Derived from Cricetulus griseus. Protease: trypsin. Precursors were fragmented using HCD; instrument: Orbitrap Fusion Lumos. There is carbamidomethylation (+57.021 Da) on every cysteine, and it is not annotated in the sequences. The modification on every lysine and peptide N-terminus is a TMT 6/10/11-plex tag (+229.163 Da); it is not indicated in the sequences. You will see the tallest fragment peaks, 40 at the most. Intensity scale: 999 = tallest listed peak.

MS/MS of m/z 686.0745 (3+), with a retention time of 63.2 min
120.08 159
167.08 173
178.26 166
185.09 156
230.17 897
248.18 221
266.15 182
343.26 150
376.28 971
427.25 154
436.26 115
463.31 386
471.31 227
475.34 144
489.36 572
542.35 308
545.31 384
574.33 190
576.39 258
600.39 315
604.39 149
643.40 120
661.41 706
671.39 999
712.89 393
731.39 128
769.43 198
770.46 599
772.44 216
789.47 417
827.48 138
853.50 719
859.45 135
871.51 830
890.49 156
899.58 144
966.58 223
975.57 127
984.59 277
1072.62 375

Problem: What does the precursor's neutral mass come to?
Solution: 2055.202 Da, which is the difference m/z − 1.00728 multiplied by 3.

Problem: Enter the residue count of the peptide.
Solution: A total of 15 residues.

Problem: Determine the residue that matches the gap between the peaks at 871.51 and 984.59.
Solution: That is a gap of 113.08, so it matches leucine or isoleucine (L/I) (residue mass 113.08).

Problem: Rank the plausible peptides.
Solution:
#1 LQAEVTLPSVQGDLK: 0.99

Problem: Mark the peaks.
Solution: 671.39 = b4 | 376.28 = y1 | 230.17 = tag ion | 871.51 = b6 | 853.50 = b6-H2O | 661.41 = y4 | 770.46 = b5 | 489.36 = y2 | 789.47 = y5 | 1072.62 = y8 | 542.35 = b3 | 984.59 = b7 | 471.31 = b2 | 966.58 = b7-H2O | 772.44 = y5-NH3 | 167.08 = PS-H2O internal | 185.09 = PS internal | 343.26 = b1 | 604.39 = y3 | 975.57 = y7 | 643.40 = y4-H2O | 436.26 = y6-NH3(2+)

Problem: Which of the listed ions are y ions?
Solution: y1, y2, y3, y4, y5, y7 and y8.

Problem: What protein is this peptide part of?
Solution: Protein AHNAK2 isoform X2 (Ahnak2, A0A9J7FZR3), residues 825 to 839.

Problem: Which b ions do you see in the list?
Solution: b1, b2, b3, b4, b5, b6 and b7.